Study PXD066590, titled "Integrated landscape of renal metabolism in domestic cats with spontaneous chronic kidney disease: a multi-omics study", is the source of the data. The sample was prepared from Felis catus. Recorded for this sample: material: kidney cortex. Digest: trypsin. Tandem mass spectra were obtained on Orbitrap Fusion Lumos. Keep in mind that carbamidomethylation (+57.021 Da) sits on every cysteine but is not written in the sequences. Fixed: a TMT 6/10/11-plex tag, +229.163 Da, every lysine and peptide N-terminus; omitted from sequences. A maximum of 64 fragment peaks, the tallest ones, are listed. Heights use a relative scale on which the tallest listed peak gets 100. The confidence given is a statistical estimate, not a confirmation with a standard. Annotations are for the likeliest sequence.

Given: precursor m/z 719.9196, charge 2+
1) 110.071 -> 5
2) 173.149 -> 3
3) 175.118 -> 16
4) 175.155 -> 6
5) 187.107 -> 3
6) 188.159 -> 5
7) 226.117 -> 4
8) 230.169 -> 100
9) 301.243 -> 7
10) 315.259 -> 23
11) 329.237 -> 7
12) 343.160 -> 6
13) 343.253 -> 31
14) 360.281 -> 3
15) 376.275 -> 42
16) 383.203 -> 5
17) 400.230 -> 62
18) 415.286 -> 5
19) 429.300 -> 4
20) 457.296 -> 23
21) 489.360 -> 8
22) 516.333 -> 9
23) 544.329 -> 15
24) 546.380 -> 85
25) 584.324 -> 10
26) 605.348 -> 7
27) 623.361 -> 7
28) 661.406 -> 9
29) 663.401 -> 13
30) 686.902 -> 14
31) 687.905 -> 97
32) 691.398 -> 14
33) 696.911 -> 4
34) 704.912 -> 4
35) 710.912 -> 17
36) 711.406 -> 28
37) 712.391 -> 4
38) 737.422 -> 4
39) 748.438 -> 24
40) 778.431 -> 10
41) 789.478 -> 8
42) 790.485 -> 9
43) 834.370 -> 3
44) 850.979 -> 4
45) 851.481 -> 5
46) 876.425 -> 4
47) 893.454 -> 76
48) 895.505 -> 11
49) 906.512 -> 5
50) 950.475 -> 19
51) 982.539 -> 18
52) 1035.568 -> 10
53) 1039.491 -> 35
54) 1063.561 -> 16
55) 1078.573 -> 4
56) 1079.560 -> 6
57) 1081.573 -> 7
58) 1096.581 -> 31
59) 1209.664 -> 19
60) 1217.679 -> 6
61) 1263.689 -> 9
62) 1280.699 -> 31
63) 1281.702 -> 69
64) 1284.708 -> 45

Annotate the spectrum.
intact tag	230.169
y3	546.380
b6	893.454
y1	376.275
y8	1096.581
b1	343.253
p-NH3²⁺	711.406
y5	748.438
a1	315.259
b2	457.296
b7	950.475
y7	982.539
p-H2O²⁺	710.912
b8	1063.561
b3	544.329
b4	691.398
a4	663.401
y6	895.505
b5	778.431
a8	1035.568
a3	516.333
y4	661.406
y2	489.360
y8-NH3	1079.560
b6-NH3	876.425
a2	429.300
y8-H2O	1078.573

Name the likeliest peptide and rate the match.
1. LNSFSDGLK, very high, 99%

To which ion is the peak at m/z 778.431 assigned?
The m/z 778.431 peak is b5, meaning the first 5 residues (LNSFS), charge 1+.

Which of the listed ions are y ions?
y1, y2, y3, y4, y5, y6, y7 and y8.

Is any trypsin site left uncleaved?
Zero.

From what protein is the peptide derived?
Hemoglobin subunit beta-A/B (HBB, P07412), residues 68 to 76; it is shared, with other genes numbering 1.